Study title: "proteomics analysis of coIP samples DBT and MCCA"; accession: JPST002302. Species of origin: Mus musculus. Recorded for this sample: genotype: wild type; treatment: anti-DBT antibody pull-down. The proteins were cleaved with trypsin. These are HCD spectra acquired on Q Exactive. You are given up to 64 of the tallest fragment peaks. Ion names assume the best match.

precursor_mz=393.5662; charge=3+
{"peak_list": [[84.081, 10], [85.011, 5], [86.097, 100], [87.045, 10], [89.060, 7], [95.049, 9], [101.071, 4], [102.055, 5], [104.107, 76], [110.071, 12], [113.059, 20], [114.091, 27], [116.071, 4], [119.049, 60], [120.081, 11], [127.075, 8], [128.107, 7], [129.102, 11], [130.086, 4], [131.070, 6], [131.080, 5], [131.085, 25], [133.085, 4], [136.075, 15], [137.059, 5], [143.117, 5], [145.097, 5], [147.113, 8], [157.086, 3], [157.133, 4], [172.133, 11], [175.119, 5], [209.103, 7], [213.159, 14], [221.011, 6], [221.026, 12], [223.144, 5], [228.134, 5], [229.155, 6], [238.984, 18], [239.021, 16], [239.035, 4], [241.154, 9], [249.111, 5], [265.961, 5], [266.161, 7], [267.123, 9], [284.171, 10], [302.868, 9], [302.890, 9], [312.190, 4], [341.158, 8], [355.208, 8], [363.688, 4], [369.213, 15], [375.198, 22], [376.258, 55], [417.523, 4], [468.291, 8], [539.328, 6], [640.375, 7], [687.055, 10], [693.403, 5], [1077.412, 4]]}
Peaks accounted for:
y_1 +K 147.11
y_2 +H 284.17
y_3 +A 355.21
b_2 +[+42.0106]-VV 241.15
b_3 +A 312.19
b_4 +G 369.21
y_1-H2O 129.10
y_1-NH3 130.09
y_2-H2O 266.16
b_2-H2O 223.14
a_1 114.09
a_2 213.16
VAG internal 228.13
imm. K-NH3 84.08
imm. L/I 86.10
imm. H 110.07
Putative IDs:
#1 [+42.0106]-VVAGVATALAHK (leaning, 75%)
Precursor neutral mass: 1177.677 Da